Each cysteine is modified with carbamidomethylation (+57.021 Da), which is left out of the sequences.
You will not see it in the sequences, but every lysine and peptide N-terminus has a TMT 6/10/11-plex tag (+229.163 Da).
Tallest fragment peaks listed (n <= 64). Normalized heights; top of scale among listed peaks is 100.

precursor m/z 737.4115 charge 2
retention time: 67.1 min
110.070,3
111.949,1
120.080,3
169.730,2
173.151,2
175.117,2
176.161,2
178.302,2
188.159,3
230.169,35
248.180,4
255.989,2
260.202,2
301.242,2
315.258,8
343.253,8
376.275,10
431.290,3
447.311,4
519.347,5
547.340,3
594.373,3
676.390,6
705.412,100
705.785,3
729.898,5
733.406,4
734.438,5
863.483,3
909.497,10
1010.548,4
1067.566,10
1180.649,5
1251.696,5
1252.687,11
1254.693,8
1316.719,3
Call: IGFEGM(ox)FAK (confident, 99%)
Chemical formula: C63[13C]8H110N12[15N]2O17S
Error: -1.3 ppm
Backbone bonds with an ion: 7 of 8
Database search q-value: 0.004
Taxon: Mus musculus
Neutral mass: 1472.808 Da
Stretches of unproven order: G2-F3
Interpreted peaks: 376.275: y1 | 447.311: y2 | 594.373: y3 | 343.253: b1 | 547.340: b3 | 676.390: b4 | 733.406: b5 | 734.438: y5-CH4SO | 863.483: y6-CH4SO | 1010.548: y7-CH4SO | 1067.566: y8-CH4SO | 315.258: a1 | 519.347: a3 | 705.412: a5 | 120.080: immonium F | 230.169: whole tag

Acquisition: Species in the dataset: Homo sapiens and Mus musculus. The sample: method: TMT isobaric labelling, high pH reversed-phase fractionation, nanoLC-MS/MS DDA; fraction: fraction 7. Digest: trypsin. Fragment ions were generated by HCD.